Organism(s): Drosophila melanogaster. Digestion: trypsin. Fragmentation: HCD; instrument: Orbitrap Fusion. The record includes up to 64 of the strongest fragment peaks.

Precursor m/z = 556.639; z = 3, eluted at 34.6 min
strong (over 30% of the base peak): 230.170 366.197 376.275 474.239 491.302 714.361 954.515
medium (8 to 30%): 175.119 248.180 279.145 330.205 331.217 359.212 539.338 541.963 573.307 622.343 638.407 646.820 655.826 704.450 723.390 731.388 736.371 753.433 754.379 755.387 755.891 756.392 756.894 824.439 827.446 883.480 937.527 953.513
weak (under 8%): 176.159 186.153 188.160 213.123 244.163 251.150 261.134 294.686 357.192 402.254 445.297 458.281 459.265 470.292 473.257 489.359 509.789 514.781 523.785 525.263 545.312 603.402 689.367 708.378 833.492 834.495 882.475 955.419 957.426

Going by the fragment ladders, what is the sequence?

In neutral form, the 3+ precursor at m/z 556.639 has a mass of 1666.895 Da.

y series, read from the C-terminus, starting from water plus a proton (19.018):
y1 376.275: +357.257 = K(+229.16)
y2 491.302: +115.027 = D
y3 622.343: +131.041 = M
y4 723.390: +101.047 = T
y5 824.439: +101.049 = T
y6 937.527: +113.088 = L/I
Gap between the last y ion and the whole peptide (MH+): 730.38 = unidentified residues

b series | from N-terminus | start H+ (1.007):
b1 331.217: +330.210 = T with the terminal +229.16
b? 731.388: +400.171 = unidentified residues

Putting the steps together: [+229.1629]-T[gap 400.171]LTTMDK[+229.1629]. This is not a full sequence. Leu and Ile weigh the same, so both are written L.

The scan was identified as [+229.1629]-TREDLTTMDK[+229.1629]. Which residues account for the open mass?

RED accounts for the 400.171 gap (calc. 400.171).
Whole peptide: calculated 1666.897 Da, measured 1666.895.

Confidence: very high
Peak labels:
mz,ion
230.170,whole tag
376.275,y1
366.197,b4²⁺
491.302,y2
714.361,b4-NH3
622.343,y3
723.390,y4
937.527,y6
646.820,b9²⁺
331.217,b1
731.388,b4
824.439,y5
827.446,b5-NH3
470.292,b2-NH3
523.785,b7²⁺
514.781,b7-H2O²⁺
357.192,b4-H2O²⁺
244.163,b2²⁺